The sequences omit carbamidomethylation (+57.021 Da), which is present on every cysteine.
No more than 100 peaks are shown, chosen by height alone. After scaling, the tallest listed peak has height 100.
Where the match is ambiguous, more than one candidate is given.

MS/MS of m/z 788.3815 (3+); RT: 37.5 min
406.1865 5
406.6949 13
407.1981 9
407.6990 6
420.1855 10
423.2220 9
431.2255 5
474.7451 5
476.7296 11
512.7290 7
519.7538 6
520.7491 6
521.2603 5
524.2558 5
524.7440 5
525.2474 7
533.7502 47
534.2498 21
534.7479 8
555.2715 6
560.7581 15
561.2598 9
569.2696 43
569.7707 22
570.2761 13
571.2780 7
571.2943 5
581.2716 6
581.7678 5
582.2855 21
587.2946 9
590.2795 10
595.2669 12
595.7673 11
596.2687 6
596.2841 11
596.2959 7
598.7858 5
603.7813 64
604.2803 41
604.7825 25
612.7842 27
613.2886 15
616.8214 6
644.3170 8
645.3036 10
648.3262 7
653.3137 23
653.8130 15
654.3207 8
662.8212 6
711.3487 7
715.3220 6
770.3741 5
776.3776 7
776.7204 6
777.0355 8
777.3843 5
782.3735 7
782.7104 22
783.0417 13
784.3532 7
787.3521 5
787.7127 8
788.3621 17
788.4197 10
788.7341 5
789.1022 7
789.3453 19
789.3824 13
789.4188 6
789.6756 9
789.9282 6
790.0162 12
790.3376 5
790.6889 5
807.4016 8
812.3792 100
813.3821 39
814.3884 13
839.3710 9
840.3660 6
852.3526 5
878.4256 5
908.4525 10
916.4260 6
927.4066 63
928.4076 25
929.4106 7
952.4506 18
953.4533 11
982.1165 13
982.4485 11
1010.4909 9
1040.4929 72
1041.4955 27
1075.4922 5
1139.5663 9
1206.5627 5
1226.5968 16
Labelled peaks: 406.6949 -> y(6)^2+, 407.1981 -> y(6)^2+ M+1, 407.6990 -> y(6)^2+ M+2, 420.1855 -> b(7)^2+, 423.2220 -> y(3), 476.7296 -> b(8)^2+, 520.7491 -> y(8)^2+, 524.7440 -> b(9)-18^2+, 525.2474 -> b(9)-17^2+, 533.7502 -> b(9)^2+, 534.2498 -> b(9)^2+ M+1, 534.7479 -> b(9)^2+ M+2, 560.7581 -> b(10)-17^2+, 561.2598 -> b(10)-17^2+ M+1, 569.2696 -> b(10)^2+, 569.7707 -> b(10)^2+ M+1, 570.2761 -> b(10)^2+ M+2, 582.2855 -> b(5), 603.7813 -> b(11)-18^2+, 604.2803 -> b(11)-18^2+ M+1, 604.7825 -> b(11)-18^2+ M+2, 612.7842 -> b(11)^2+, 613.2886 -> b(11)^2+ M+1, 653.3137 -> b(12)-18^2+, 653.8130 -> b(12)-18^2+ M+1, 654.3207 -> b(12)-18^2+ M+2, 715.3220 -> y(5), 776.3776 -> b(14)^2+, 782.3735 -> prec-18^3+, 782.7104 -> prec-17^3+, 783.0417 -> prec-17^3+ M+1, 812.3792 -> y(6), 813.3821 -> y(6) M+1, 814.3884 -> y(6) M+2, 839.3710 -> b(7), 927.4066 -> y(7), 928.4076 -> y(7) M+1, 929.4106 -> y(7) M+2, 952.4506 -> b(8), 953.4533 -> b(8) M+1, 1040.4929 -> y(8), 1041.4955 -> y(8) M+1, 1139.5663 -> y(9), 1206.5627 -> b(11)-18, 1226.5968 -> y(10)
Candidate: TITHEPCLNASVIDPEYFEK
Estimated probability: 99%
Also possible: none
Mods: only the fixed ones
Theoretical neutral mass: 2362.1151 Da
Cleavages seen: 11 of 19
Measured neutral mass: 2362.123 Da

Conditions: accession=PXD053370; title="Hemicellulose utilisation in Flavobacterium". This one is from Flavobacterium sp. F52. enzyme=trypsin. Measurements were performed with Orbitrap Fusion as the instrument.